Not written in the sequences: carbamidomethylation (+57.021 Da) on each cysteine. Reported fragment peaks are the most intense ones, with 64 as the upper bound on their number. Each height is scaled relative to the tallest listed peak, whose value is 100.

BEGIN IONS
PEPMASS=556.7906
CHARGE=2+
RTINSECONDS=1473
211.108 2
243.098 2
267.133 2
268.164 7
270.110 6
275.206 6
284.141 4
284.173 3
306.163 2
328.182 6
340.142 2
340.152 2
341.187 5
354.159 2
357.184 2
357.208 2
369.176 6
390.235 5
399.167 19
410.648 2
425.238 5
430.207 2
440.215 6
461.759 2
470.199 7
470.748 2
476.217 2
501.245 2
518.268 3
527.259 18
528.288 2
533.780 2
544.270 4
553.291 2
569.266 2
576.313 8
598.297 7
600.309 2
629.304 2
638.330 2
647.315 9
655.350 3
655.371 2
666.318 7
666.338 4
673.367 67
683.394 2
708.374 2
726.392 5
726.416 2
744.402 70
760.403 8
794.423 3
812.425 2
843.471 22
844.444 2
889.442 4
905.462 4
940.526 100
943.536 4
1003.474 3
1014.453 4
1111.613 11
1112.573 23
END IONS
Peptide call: GDPVAPWDKK
Assignment confidence: near certain
Monoisotopic mass: 1111.5662 Da
Share of listed intensity explained: 73%
Protein: Multifunctional fatty acid oxidation complex subunit alpha FadJ (CCNA_00074, A0A0H3C4F3)
Taxon: Caulobacter vibrioides
Neutral mass: 1111.567 Da
Peak labels:
m/z 275.206: y2
m/z 390.235: y3
m/z 576.313: y4
m/z 673.367: y5
m/z 744.402: y6
m/z 843.471: y7
m/z 940.526: y8
m/z 270.110: b3
m/z 369.176: b4
m/z 440.215: b5
m/z 655.350: y5-H2O
m/z 328.182: y5-H2O 2+
m/z 726.392: y6-H2O
m/z 461.759: y8-H2O 2+
m/z 1112.573: p
m/z 268.164: PVA internal
m/z 284.141: PW internal
m/z 399.167: PWD internal
m/z 430.207: WDK internal
m/z 527.259: PWDK internal

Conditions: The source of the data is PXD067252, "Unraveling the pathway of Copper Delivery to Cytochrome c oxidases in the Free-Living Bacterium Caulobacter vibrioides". Source organism: Caulobacter vibrioides NA1000. Conditions of this sample: strain: NA1000; material: whole cells. Proteins were proteolysed with trypsin. Instrument | timsTOF Pro.